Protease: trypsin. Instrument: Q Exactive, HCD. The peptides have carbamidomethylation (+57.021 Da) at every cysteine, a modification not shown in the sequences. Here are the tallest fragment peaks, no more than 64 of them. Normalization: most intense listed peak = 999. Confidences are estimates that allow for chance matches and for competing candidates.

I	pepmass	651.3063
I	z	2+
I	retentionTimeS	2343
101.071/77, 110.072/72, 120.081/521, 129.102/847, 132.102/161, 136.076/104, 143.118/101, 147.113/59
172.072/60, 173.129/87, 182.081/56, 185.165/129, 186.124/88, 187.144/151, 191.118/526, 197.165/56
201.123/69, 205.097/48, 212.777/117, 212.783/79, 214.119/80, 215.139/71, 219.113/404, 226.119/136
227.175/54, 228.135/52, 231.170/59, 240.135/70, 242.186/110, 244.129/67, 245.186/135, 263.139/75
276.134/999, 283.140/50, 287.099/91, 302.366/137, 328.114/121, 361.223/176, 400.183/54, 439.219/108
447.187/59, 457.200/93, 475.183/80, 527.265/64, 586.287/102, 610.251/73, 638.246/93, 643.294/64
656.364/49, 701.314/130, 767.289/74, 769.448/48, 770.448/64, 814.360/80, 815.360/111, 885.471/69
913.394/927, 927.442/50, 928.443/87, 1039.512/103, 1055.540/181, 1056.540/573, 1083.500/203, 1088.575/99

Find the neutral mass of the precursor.
1300.598 Da, i.e. (m/z − 1.00728) × 2.

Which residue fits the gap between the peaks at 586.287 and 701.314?
The interval measures 115.027 and matches aspartate (D), residue mass 115.027.

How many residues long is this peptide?
11 residues in total.

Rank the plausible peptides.
AFGLPDDFYEK (0.99)

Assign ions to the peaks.
y1 at 147.113, y3 at 439.219, y4 at 586.287, y5 at 701.314, y7 at 913.394, y7++ at 457.200, y9 at 1083.500, b2 at 219.113, b3 at 276.134, y1-H2O at 129.102, a2 at 191.118, internal FG at 205.097, internal PDD at 328.114, internal PDDF at 475.183, internal PDDFY at 638.246, internal PDDFYE at 767.289, Imm-F at 120.081, Imm-Y at 136.076

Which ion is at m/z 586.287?
m/z 586.287 is due to y4, that is, the last 4 residues (FYEK), charge 1+.